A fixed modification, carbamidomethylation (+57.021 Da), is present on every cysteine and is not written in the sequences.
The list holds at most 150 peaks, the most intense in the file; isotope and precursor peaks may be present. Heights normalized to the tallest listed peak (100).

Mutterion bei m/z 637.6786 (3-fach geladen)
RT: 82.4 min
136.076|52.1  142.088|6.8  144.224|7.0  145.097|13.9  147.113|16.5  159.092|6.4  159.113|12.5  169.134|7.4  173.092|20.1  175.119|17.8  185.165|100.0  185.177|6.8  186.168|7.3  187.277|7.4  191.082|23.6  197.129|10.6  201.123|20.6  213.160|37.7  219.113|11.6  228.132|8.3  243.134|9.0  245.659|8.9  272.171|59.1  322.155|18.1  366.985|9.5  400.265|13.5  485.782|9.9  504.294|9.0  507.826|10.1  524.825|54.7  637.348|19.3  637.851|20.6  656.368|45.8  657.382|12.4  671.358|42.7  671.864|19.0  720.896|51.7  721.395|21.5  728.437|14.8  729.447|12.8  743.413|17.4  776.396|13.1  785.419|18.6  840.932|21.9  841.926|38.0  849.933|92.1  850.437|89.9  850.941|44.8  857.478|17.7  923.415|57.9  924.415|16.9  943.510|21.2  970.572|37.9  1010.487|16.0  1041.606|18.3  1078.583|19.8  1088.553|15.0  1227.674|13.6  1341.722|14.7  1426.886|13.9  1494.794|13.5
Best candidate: LVEEVNGEALESQLKPR (0.99)
Elemental formula: C82H139N23O29 | Precursor neutral mass: 1910.014 Da
Assignments: 175.119: y1, 185.165: a2, 186.168: a2 13C, 213.160: b2, 243.134: int LE, 272.171: y2, 400.265: y3, 485.782: y8²⁺, 671.358: y12²⁺, 671.864: y12²⁺ 13C, 720.896: y13²⁺, 721.395: y13²⁺ 13C, 728.437: y6, 776.396: y14-H2O²⁺, 785.419: y14²⁺, 840.932: y15-H2O²⁺, 849.933: y15²⁺, 850.437: y15²⁺ 13C, 850.941: y15²⁺ 13C2, 857.478: y7, 970.572: y8, 1041.606: y9, 1227.674: y11, 1341.722: y12

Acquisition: The sample was taken from Mus musculus. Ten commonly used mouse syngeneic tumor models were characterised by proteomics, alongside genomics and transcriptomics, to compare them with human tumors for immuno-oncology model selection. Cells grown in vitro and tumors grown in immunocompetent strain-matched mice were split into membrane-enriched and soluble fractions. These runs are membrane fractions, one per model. Recorded for this sample: strain: MC38; tumor type: colorectal cancer; extract: membrane-enriched fraction. The proteins underwent trypsin digestion. The spectra come from Q Exactive, and fragmentation was by HCD.